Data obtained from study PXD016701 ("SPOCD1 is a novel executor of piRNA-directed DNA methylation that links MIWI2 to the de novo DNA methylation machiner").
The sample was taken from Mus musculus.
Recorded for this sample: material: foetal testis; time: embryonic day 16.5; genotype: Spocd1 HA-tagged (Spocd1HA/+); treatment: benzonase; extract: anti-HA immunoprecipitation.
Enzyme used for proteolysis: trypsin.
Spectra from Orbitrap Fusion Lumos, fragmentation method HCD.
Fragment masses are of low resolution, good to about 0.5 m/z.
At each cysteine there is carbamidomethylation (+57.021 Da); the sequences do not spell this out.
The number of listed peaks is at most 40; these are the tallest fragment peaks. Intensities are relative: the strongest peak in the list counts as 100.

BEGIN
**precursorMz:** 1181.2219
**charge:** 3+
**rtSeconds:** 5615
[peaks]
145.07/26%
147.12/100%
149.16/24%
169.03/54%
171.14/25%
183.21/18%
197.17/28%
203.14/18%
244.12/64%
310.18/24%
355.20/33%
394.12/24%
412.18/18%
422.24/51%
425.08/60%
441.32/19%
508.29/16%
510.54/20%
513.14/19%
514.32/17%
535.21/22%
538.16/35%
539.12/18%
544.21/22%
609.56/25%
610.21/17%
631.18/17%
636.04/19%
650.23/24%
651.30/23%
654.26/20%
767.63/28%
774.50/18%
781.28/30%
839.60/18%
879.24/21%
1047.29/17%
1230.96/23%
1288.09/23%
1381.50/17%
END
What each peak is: 147.12 [y1] | 654.26 [y5] | 610.21 [y10 2+] | 1230.96 [y22 2+] | 1288.09 [y23 2+] | 1381.50 [y25 2+] | 244.12 [b2] | 171.14 [b3 2+] | 781.28 [b7] | 422.24 [b4-H2O] | 535.21 [b5-H2O] | 412.18 [a4] | 650.23 [b6-H2O or y17 3+]
Best hit: ENPVLDIVSNPEQSAVEQGDSNSSFN[+0.9840]EHLKEK
Probability: 20%
Could also be: ENPVLDIVSNPEQSAVEQGDSN[+0.9840]SSFNEHLKEK - 20%; ENPVLDIVSN[+0.9840]PEQSAVEQGDSNSSFNEHLKEK - 5%
Same sequence; the site is what is uncertain.
Observed mass: 3540.644 Da